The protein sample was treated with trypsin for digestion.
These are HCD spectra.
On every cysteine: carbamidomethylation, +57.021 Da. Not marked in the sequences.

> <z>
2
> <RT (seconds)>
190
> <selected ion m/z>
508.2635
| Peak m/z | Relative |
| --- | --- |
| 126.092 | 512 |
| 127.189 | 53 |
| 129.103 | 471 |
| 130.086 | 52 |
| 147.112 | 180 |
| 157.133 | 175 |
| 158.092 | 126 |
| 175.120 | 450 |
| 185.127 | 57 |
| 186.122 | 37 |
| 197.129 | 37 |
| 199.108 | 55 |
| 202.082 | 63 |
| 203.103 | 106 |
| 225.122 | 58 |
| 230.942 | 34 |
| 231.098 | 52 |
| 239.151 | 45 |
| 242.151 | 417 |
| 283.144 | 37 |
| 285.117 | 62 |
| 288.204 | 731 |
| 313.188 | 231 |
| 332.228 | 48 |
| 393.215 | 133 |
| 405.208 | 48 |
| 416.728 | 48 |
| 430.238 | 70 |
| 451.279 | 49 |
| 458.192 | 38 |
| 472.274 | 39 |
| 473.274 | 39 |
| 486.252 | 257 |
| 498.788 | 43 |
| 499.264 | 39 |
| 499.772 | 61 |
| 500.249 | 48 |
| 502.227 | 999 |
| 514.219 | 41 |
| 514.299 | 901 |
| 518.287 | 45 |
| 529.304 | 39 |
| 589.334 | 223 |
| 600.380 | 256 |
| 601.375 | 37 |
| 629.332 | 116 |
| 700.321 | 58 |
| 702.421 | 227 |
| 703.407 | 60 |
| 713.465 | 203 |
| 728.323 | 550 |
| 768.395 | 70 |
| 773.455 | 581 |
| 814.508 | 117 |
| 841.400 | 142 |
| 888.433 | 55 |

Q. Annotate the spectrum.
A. {"y1 +R": 175.120, "y2 +L": 288.204, "y4 +PE": 514.299, "y5 +D": 629.332, "y6²⁺ +R": 393.215, "b2 +TE": 231.098, "b4 +RD": 502.227, "b6 +PE": 728.323, "b7 +L": 841.400, "y1-NH3": 158.092, "y6-NH3": 768.395, "a2": 203.103}

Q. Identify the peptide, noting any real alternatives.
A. TERDPELR
Confidence: very likely